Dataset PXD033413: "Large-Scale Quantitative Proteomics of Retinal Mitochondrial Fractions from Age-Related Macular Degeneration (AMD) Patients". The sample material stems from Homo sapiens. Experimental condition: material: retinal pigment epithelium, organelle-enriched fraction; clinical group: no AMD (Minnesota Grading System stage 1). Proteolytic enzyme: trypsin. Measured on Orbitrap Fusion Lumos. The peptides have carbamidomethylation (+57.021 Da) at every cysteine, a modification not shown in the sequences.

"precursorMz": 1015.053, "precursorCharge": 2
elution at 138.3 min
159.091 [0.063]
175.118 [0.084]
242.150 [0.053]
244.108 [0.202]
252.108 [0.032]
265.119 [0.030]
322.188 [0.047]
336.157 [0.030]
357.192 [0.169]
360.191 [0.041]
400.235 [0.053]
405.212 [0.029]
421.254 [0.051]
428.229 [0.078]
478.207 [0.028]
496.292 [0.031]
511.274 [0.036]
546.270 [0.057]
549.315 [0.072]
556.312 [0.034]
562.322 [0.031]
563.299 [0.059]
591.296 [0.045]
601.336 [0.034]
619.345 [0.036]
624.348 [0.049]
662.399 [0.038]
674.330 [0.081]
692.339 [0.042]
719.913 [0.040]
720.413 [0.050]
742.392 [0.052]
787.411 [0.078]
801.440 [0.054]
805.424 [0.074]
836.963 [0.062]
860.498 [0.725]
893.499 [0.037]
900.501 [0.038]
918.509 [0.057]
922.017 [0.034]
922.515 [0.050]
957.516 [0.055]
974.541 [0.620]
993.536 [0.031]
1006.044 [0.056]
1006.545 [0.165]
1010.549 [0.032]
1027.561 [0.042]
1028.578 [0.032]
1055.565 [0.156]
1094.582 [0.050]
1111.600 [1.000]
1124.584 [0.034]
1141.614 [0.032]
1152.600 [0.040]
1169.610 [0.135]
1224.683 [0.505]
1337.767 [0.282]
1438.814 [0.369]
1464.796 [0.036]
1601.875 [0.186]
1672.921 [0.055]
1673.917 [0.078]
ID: WGLAYTLLHNPTLQVFR, 99%
Modified residues: none
Molecular formula: C97H145N25O23
Theoretical neutral mass: 2028.0945 Da
Cleavages seen: 15 of 16
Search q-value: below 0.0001
Protein: Receptor for retinol uptake STRA6 (STRA6, Q9BX79)
Species: Homo sapiens
Residues the ladder does not order: P11-T12
Marked peaks: 1111.600 y9, 860.498 y7, 974.541 y8, 1224.683 y10, 1438.814 y12, 1337.767 y11, 244.108 b2, 1601.875 y13, 357.192 b3, 1006.545 parent-NH3^2, 1055.565 b9, 1169.610 b10, 175.118 y1, 674.330 b6-H2O, 787.411 b7-H2O, 1673.917 y14 13C, 428.229 b4, 805.424 b7, 549.315 y4, 159.091 imm(W), 836.963 y14^2, 563.299 a5, 918.509 b8, 1006.044 parent-H2O^2, 1672.921 y14, 957.516 y8-NH3, 801.440 y13^2, 242.150 int. LQ, 400.235 a4, 421.254 y3, 922.515 y16^2 13C, 1094.582 y9-NH3, 720.413 y12^2 13C, 322.188 y2, 591.296 b5, 692.339 b6, 719.913 y12^2, 900.501 b8-H2O, 662.399 y5, 893.499 y15^2, 922.017 y16^2, 252.108 int. HN, 1141.614 a10, 265.119 int. YT, 336.157 int. AYT, 405.212 int. GLAY